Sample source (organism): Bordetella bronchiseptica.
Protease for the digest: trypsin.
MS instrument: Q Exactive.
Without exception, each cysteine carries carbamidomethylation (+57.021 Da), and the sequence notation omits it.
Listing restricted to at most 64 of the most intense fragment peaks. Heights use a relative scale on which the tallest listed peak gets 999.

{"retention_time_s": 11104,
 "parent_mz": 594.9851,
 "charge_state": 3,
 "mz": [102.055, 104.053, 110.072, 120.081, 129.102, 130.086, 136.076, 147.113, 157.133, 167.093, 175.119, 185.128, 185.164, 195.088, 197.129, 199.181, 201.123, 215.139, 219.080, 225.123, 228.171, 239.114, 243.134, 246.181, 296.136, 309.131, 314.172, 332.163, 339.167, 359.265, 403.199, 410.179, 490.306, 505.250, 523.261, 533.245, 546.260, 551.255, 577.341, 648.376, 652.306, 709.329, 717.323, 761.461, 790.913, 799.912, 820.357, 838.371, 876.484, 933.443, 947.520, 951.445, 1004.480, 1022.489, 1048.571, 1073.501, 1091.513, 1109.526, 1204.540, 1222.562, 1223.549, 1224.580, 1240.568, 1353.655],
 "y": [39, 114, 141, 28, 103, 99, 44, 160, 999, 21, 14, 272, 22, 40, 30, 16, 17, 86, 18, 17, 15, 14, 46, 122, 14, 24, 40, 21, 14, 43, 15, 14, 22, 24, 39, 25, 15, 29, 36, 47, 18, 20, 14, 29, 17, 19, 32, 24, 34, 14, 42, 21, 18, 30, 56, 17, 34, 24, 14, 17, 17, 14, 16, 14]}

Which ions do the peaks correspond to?
E immonium 102.06, M immonium 104.05, H immonium 110.07, y1-H2O 129.10, y1-NH3 130.09, y1 147.11, a2 157.13, int GH-CO 167.09, b2 185.13, int GH 195.09, int IE-CO 215.14, int SM 219.08, int IE-H2O 225.12, y2-H2O 228.17, int HT 239.11, int IE 243.13, y2 246.18, int GHT 296.14, int NGH 309.13, b3 314.17, int SML 332.16, y3 359.27, int IASM 403.20, int NGHT 410.18, y4 490.31, y5 577.34, y6 648.38, y7 761.46, y15-H2O++ 790.91, y15++ 799.91, y8 876.48, y9 947.52, b10-H2O 1004.48, b10 1022.49, y10 1048.57

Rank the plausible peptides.
AIELNGHTADIASMLVK (0.99)

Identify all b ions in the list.
b2, b3 and b10.